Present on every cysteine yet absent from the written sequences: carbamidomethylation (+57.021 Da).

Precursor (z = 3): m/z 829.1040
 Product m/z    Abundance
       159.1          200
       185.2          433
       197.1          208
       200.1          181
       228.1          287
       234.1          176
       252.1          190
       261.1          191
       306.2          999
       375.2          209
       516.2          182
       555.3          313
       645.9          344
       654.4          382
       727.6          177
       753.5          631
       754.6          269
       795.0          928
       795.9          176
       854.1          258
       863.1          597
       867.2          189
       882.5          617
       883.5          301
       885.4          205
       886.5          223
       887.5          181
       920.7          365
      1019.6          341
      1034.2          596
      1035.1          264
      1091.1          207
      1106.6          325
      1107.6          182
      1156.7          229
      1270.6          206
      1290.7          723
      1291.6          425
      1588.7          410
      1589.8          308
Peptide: TGFINLDK(+8)PSNPSSHEVVAWIR(+10) [0.99]
Mass error: +0.9 ppm
Taxon: Homo sapiens
Measured neutral mass: 2484.290 Da
Ions assigned:
306.2,b3
795.0,y14++
1290.7,y11
753.5,y6
882.5,y7
863.1,y15++
1034.2,y18++
185.2,y1
1291.6,y11 iso1
1588.7,y14
654.4,y5
920.7,y16++
645.9,y11++
1019.6,y8
1106.6,y9
555.3,y4
1589.8,y14 iso1
883.5,y7 iso1
754.6,y6 iso1
854.1,y15-H2O++
867.2,b16++
1107.6,y9 iso1
516.2,b5-NH3
727.6,y19+++

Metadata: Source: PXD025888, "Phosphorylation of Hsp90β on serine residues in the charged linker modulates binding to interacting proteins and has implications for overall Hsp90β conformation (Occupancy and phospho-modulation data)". The sample originates from Homo sapiens. The instrument in this experiment was Orbitrap Fusion. Low-resolution MS/MS; allow 0.5 m/z on fragment masses.